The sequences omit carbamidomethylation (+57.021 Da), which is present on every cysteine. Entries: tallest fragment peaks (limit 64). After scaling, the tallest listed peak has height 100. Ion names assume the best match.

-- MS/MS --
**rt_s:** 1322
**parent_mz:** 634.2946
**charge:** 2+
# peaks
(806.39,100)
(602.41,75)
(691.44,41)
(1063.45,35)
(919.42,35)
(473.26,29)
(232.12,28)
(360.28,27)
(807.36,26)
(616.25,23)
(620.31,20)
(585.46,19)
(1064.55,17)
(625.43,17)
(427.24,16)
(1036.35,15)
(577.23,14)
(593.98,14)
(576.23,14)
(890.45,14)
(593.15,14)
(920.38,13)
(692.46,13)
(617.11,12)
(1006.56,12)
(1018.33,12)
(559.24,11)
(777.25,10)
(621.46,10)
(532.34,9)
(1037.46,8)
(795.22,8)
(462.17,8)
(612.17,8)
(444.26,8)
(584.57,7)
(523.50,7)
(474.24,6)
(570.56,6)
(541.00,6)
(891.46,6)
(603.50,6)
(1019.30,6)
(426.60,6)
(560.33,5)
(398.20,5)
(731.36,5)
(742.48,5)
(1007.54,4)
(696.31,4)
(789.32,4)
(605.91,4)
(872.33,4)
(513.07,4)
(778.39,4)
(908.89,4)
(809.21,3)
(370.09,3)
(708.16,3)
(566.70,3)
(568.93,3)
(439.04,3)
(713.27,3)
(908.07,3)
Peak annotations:
232.12 → y2
360.28 → y3
473.26 → y4
620.31 → y5
691.44 → y6
806.39 → y7
919.42 → y8
1006.56 → y9
1063.45 → y10
532.34 → y10^2
605.91 → y11^2
462.17 → b5
577.23 → b6
795.22 → b8
1036.35 → b10
602.41 → y5-H2O
789.32 → y7-NH3
444.26 → b5-H2O
559.24 → b6-H2O
777.25 → b8-H2O
890.45 → b9-H2O
1018.33 → b10-H2O
625.43 → parent-H2O^2
474.24 → y4 iso1
603.50 → y5-H2O iso1
621.46 → y5 iso1
692.46 → y6 iso1
778.39 → b8-H2O iso1
807.36 → y7 iso1
891.46 → b9-H2O iso1
920.38 → y8 iso1
1007.54 → y9 iso1
1019.30 → b10-H2O iso1
1037.46 → b10 iso1
1064.55 → y10 iso1
Candidate peptides:
  GM[Oxidation]GSIDAM[Oxidation]LQGR (confidence 0.99)
Modifications: oxidation on M2 and oxidation on M8
Theoretical neutral mass: 1266.5697 Da
Mass error: +3.9 ppm
Share of listed intensity explained: 75%
Backbone bonds with an ion: 10 of 11
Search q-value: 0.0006
Protein's organism: Trypanosoma brucei
Neutral mass: 1266.575 Da
Residues whose order the peaks leave open: G11-R12

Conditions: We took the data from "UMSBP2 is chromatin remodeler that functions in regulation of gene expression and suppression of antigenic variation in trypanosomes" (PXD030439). Taxonomy: Trypanosoma brucei. The study examines whether the Trypanosoma brucei zinc-finger protein UMSBP2 acts as a chromatin remodeler. Proteins binding UMSBP2 were captured from cell lysate on an affinity column carrying UMSBP2, eluted with high salt, separated by SDS-PAGE, and gel bands were identified by LC-MS/MS. Conditions of this sample: material: cell lysate; treatment: affinity pull-down with TbUMSBP2 bait; extract: high-salt eluate, SDS-PAGE gel band, tryptic digest. The peptides result from digestion with trypsin. Precursors were fragmented using CID; instrument: LTQ Orbitrap. Fragment masses are of low resolution, good to about 0.5 m/z.